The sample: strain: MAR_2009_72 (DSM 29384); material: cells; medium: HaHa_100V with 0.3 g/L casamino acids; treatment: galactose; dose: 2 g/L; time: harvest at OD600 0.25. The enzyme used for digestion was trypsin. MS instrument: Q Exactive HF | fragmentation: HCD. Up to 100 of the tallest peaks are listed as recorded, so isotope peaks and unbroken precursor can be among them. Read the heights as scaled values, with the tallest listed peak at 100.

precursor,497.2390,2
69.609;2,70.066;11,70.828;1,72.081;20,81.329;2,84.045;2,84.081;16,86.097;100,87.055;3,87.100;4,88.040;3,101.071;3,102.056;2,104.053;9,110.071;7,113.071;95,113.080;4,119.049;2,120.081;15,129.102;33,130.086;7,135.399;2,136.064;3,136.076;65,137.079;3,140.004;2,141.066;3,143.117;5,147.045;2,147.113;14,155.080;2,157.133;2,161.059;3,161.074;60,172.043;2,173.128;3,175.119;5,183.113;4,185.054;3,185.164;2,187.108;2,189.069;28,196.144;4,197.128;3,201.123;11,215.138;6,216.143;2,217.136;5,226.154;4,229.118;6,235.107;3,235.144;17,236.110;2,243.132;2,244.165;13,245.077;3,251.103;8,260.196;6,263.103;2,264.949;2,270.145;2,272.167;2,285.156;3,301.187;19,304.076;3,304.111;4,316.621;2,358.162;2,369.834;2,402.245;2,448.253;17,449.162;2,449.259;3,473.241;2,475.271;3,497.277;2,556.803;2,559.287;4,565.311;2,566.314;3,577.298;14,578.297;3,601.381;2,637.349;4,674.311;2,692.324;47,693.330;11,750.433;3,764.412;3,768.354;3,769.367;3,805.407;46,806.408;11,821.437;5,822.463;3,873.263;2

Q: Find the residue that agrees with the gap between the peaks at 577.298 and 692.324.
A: Gap of 115.026 observed, consistent with residue mass 115.027 for aspartate (D).

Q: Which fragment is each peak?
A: [(147.113, "y1"), (244.165, "y2"), (301.187, "y3"), (448.253, "y4"), (577.298, "y5"), (692.324, "y6"), (805.407, "y7"), (189.069, "b2"), (129.102, "y1-H2O"), (130.086, "y1-NH3"), (226.154, "y2-H2O"), (559.287, "y5-H2O"), (674.311, "y6-H2O"), (161.074, "a2"), (155.080, "int. GP"), (201.123, "int. LD-CO"), (229.118, "int. LD"), (245.077, "int. DE"), (358.162, "int. LDE"), (70.066, "imm(P)"), (84.045, "imm(E-H2O)"), (84.081, "imm(K-NH3)"), (86.097, "imm(L/I)"), (88.040, "imm(D)"), (102.056, "imm(E)"), (104.053, "imm(M)"), (120.081, "imm(F)"), (87.100, "imm(L/I) iso1"), (449.259, "y4 iso1"), (578.297, "y5 iso1"), (693.330, "y6 iso1"), (806.408, "y7 iso1")]

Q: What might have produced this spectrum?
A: {"GMLDEFGPK": "99%"}

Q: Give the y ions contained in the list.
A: y1, y2, y3, y4, y5, y6 and y7.